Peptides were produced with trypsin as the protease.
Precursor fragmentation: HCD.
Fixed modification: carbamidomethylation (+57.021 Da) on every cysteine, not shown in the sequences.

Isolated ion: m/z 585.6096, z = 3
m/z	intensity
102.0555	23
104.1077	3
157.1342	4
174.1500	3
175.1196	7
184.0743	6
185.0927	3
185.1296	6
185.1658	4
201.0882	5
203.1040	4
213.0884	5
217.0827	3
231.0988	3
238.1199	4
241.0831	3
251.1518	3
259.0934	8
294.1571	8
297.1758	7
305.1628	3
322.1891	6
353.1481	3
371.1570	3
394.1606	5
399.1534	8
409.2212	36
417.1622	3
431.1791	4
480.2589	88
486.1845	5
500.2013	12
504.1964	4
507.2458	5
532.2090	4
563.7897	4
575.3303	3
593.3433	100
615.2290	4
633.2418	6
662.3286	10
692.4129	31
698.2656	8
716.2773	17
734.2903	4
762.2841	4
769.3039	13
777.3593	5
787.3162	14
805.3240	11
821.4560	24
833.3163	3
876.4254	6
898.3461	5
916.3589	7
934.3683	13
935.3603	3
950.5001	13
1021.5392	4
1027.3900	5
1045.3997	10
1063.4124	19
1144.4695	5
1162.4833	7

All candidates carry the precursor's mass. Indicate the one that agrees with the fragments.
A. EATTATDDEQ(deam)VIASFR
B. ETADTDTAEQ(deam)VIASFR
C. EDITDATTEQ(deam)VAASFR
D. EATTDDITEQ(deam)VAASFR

Selected: B, ETADTDTAEQ(deam)VIASFR. A count of matched b and y ions gives 14 for A, 18 for B, 4 for C and 6 for D.

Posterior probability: 99%
Annotation: 593.3433 y5 | 480.2589 y4 | 409.2212 y3 | 692.4129 y6 | 821.4560 y7 | 102.0555 a1 | 1063.4124 b10 | 716.2773 b7-H2O | 787.3162 b8-H2O | 950.5001 y8 | 934.3683 b9 | 500.2013 b5-H2O | 805.3240 b8 | 1045.3997 b10-H2O | 259.0934 internal EQ(deam) | 399.1534 b4-H2O | 297.1758 y5^2 | 175.1196 y1 | 916.3589 b9-H2O | 1162.4833 b11 | 322.1891 y2 | 185.1296 internal IA | 633.2418 b6 | 213.0884 b2-H2O | 1144.4695 b11-H2O | 201.0882 internal AE | 734.2903 b7 | 1021.5392 y9 | 615.2290 b6-H2O | 203.1040 a2 | 157.1342 internal IA-CO | 431.1791 internal TAEQ(deam) | 217.0827 internal DT | 231.0988 b2 | 305.1628 y2-NH3 | 241.0831 internal EQ(deam)-H2O | 575.3303 y5-H2O | 417.1622 b4